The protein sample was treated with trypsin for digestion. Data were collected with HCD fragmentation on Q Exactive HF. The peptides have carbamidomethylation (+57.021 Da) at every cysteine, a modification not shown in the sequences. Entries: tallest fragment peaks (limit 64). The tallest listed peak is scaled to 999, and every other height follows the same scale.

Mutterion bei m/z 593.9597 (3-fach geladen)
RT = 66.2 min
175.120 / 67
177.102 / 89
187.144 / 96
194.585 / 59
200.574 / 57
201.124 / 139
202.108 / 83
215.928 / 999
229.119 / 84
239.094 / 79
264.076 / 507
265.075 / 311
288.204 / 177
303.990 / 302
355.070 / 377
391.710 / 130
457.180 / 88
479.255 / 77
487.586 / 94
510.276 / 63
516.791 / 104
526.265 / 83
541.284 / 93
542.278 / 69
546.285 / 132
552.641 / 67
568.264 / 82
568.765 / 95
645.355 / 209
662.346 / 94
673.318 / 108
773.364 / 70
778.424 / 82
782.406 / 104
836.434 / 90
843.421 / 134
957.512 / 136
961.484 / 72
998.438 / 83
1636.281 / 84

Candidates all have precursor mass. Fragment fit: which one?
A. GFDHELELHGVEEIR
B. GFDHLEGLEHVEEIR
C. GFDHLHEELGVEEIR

B
Ion matches (b and y): 8 for A, 10 for B and 7 for C.

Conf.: confident, 99%
What each peak is: 175.120 y1, 177.102 a2, 288.204 y2, 391.710 y6²⁺, 457.180 b4, 487.586 y12³⁺, 541.284 y9²⁺, 546.285 y4, 568.264 b10²⁺, 568.765 b10²⁺ isotope, 645.355 y5, 662.346 y11²⁺, 673.318 b12-H2O²⁺, 782.406 y6